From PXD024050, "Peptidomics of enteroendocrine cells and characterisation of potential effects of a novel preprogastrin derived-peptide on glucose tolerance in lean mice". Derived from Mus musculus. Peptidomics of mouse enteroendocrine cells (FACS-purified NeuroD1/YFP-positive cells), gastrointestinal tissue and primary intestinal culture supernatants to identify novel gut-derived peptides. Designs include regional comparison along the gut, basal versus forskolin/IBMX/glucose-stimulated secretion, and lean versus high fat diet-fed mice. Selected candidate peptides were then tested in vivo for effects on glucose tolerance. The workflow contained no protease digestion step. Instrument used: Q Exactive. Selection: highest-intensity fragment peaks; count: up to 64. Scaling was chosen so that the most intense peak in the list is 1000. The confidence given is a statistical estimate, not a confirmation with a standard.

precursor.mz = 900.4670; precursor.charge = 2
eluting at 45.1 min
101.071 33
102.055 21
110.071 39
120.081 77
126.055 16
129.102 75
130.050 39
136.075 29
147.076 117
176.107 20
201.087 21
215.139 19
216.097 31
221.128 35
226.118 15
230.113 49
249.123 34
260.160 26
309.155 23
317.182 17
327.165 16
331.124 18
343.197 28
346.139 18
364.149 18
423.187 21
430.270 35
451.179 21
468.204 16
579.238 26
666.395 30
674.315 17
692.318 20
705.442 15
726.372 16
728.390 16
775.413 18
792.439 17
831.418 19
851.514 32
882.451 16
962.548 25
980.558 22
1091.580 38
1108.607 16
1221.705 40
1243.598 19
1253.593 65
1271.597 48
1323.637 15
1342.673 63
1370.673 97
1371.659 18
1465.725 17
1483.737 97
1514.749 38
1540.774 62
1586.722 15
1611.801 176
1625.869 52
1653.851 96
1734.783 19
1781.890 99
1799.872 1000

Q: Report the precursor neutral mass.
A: 1798.919 Da, i.e. (m/z − 1.00728) × 2.

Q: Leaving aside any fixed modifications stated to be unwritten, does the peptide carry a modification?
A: Nope.

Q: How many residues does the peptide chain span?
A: Number of residues: 16.

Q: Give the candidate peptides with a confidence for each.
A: FTDSQLQEGKHVIGLQ
Confidence: firm, 99%

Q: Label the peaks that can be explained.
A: {"101.071": "Imm-Q", "102.055": "Imm-E", "110.071": "Imm-H", "120.081": "Imm-F", "130.050": "y1-NH3", "147.076": "y1", "221.128": "a2", "249.123": "b2", "260.160": "y2", "317.182": "y3", "331.124": "internal DSQ", "346.139": "b3-H2O", "364.149": "b3", "423.187": "a4", "430.270": "y4", "451.179": "b4", "579.238": "b5", "666.395": "y6", "674.315": "b6-H2O", "692.318": "b6", "851.514": "y8", "962.548": "y9-H2O", "980.558": "y9", "1091.580": "y10-NH3", "1108.607": "y10", "1221.705": "y11", "1243.598": "a11", "1253.593": "b11-H2O", "1271.597": "b11", "1342.673": "a12", "1370.673": "b12", "1465.725": "b13-H2O", "1483.737": "b13", "1540.774": "b14", "1625.869": "a15", "1653.851": "b15"}

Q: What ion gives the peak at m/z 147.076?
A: The ion observed at m/z 147.076 is y1. It represents the last residue (Q), charge 1+.

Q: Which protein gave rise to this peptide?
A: Transgelin (Tagln, P37804), residues 163 to 178.

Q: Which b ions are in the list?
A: b2, b3, b4, b5, b6, b11, b12, b13, b14 and b15.